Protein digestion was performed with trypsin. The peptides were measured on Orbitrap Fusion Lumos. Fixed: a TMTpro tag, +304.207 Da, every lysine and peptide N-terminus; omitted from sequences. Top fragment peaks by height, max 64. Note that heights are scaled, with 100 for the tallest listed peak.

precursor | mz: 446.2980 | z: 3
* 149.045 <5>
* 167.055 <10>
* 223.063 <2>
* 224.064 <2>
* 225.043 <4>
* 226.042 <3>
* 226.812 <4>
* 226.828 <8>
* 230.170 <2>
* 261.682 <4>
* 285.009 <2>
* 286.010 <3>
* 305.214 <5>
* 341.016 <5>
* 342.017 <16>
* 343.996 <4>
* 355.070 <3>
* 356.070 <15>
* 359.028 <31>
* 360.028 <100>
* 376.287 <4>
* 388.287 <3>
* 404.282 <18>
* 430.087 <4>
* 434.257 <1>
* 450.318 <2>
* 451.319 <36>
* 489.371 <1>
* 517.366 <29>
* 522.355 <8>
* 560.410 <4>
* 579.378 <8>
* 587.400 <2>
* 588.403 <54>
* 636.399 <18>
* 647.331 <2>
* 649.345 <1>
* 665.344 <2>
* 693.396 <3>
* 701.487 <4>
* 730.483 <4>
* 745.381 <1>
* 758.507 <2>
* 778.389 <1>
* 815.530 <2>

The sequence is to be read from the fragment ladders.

At charge 3+, a precursor m/z of 446.2980 gives a neutral mass of 1335.872 Da.

We read the y series from the C-terminus, starting from water plus a proton (19.018):
y1 451.319: +432.301 = K(+304.21)
y2 522.355: +71.036 = A
y3 579.378: +57.023 = G
y4 636.399: +57.021 = G
Delta (MH+ - last y): 700.48 = an unresolved gap

b-ion series, N-terminus onward, starting at 1.007 (a proton):
b1 404.282: +403.275 = V with the terminal +304.21
b2 517.366: +113.084 = L/I
b3 588.403: +71.037 = A
b4 701.487: +113.084 = L/I
b5 758.507: +57.020 = G
b6 815.530: +57.023 = G
Gap from the last b ion to MH+ - H2O: 503.34 = maybe A + K(+304.21); order not shown

The match is VLALGGAK (calculated mass 1335.874 Da). Caveat: nothing in these steps tells L from I.

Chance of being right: 99%
Fragment annotation: y2^2+ at 261.682, whole tag at 305.214, a1 at 376.287, b1 at 404.282, y1 at 451.319, a2 at 489.371, b2 at 517.366, y2 at 522.355, a3 at 560.410, y3 at 579.378, b3 at 588.403, y4 at 636.399, b4 at 701.487, b5 at 758.507, b6 at 815.530